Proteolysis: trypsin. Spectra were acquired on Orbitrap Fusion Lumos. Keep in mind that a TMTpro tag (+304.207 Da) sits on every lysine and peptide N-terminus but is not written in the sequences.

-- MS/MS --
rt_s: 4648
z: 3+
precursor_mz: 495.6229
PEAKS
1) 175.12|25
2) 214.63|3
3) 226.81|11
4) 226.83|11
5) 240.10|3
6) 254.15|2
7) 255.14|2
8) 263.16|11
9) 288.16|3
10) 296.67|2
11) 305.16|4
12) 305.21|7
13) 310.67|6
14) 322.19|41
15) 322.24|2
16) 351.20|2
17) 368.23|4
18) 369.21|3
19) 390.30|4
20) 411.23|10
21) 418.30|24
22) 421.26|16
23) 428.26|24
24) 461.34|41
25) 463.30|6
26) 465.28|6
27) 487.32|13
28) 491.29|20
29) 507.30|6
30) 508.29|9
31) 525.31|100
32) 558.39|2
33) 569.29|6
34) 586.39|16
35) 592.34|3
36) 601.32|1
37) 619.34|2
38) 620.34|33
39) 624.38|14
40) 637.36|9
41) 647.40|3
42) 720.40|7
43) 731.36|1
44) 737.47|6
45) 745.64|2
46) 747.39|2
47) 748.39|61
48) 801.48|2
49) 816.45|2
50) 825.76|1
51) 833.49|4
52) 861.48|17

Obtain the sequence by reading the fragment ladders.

In neutral form, the 3+ precursor at m/z 495.6229 has a mass of 1483.847 Da.

Stepping through the y ions from the C-terminus, beginning from water plus a proton (19.018):
y1 175.12: +156.10 = R
y ion 428.26: +253.14 = possibly P + R (order not shown)
y ion 525.31: +97.05 = P
y ion 624.38: +99.07 = V
y ion 737.47: +113.09 = L/I
From the final y ion to the whole peptide (MH+): 747.38 = an unresolved gap

The b ions, taken from the N-terminus, build up from a proton (1.007):
b1 491.29: +490.28 = W with the terminal +304.21
b2 620.34: +129.05 = E
b3 748.39: +128.05 = Q
b4 861.48: +113.09 = L/I

These singly charged ions give only part of the sequence: WEQLVP(253.14 Da)R. L is written for L/I.

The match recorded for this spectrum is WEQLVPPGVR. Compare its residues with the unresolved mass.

PGV weighs 253.143, for the gap of 253.14.
Calculated mass 1483.847 Da; observed 1483.847 Da.

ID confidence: very high
Assignments: 175.12 y1 | 428.26 y4 | 214.63 y4²⁺ | 525.31 y5 | 263.16 y5²⁺ | 624.38 y6 | 737.47 y7 | 491.29 b1 | 620.34 b2 | 748.39 b3 | 861.48 b4 | 411.23 y4-NH3 | 508.29 y5-NH3 | 731.36 b3-NH3 | 463.30 a1 | 592.34 a2 | 720.40 a3 | 833.49 a4 | 254.15 internal PGV | 351.20 internal VPPG | 305.21 whole tag